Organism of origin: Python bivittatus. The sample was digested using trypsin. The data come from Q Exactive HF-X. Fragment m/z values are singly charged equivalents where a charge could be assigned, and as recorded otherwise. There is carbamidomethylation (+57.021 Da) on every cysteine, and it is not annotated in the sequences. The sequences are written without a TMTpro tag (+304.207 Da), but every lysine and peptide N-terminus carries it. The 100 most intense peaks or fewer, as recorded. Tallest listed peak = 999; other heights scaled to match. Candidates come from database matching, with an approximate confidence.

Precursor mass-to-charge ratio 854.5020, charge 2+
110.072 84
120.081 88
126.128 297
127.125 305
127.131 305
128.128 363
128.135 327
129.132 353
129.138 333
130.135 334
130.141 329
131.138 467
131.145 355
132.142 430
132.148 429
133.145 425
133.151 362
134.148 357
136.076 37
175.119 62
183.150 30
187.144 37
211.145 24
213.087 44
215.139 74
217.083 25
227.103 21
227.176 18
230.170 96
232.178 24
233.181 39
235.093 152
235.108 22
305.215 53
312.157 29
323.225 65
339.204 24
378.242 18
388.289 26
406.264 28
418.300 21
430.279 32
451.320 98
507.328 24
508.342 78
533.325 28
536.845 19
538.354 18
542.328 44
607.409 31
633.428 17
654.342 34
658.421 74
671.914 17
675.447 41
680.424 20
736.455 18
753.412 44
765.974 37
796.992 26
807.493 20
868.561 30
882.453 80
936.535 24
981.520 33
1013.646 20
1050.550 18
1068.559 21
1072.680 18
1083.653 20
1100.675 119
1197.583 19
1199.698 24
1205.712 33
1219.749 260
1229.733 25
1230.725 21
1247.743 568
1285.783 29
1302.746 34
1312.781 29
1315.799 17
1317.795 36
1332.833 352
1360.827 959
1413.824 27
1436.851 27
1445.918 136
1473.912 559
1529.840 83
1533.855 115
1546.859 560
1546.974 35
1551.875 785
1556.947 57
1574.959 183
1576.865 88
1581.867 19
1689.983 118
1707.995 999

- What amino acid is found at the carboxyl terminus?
  It is aspartate (D).

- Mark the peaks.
  1708.00	p
1360.83	b9
1247.74	b8
1473.91	b10
131.14	tag reporter
132.14	tag reporter
132.15	tag reporter
133.15	tag reporter
128.13	tag reporter
133.15	tag reporter
134.15	tag reporter
131.15	tag reporter
129.13	tag reporter
1332.83	a9
130.14	tag reporter
129.14	tag reporter
130.14	tag reporter
128.14	tag reporter
127.13	tag reporter
127.13	tag reporter
126.13	tag reporter
1219.75	a8
1574.96	b11
235.09	y2
1445.92	a10
1100.68	b7
120.08	immonium F
658.42	b3-NH3
1556.95	b11-H2O
305.22	tag ion
542.33	b7-NH3++
675.45	b3
1546.97	a11
1302.75	y11
868.56	b5-NH3
406.26	b1
1229.73	b8-H2O
217.08	y2-H2O
507.33	b6++
339.20	int PLQ
1230.73	b8-H2O isotope
1013.65	b6
1083.65	b7-NH3
1072.68	a7
671.91	b9-H2O++

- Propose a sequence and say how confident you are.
  TLRPLQSFLLTD
Posterior probability: 99%
Other possibilities: none in contention

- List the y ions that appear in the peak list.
  y2 and y11.

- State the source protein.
  Pentatricopeptide repeat-containing protein 2, mitochondrial (PTCD2, A0A9F3QV33), residues 372 to 383.

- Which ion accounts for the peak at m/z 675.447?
  Assignment for m/z 675.447: b3, i.e. the first 3 residues (TLR), charge 1+.